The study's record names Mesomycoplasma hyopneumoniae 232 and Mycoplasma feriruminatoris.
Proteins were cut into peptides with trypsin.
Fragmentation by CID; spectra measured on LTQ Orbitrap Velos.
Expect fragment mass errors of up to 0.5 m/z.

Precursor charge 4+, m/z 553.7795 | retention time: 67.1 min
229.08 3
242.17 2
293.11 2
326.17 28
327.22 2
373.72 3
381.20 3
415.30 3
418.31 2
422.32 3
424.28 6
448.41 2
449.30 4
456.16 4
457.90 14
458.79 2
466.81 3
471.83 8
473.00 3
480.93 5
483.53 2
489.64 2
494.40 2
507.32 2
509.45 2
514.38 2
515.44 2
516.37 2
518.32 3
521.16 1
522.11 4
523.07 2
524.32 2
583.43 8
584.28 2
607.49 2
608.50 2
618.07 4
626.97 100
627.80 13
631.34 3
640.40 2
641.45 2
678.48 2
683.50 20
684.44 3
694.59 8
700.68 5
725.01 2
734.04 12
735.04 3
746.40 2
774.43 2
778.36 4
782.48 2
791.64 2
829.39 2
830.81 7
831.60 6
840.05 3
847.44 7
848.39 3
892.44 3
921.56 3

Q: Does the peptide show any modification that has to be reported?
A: Negative.

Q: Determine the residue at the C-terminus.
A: The residue is lysine (K).

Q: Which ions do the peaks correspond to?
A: [(518.32, "y4"), (524.32, "b9++"), (583.43, "y9++"), (626.97, "y10++"), (683.50, "y11++"), (734.04, "y12++"), (746.40, "b6"), (778.36, "y6"), (829.39, "b7-H2O"), (847.44, "b7"), (848.39, "b7 isotope")]

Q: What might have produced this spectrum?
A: IKYEPDTISSYHFLNQEK
P(correct): 0.99

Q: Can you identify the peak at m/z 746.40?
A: The signal at m/z 746.40 corresponds to b6, namely the first 6 residues (IKYEPD), charge 1+.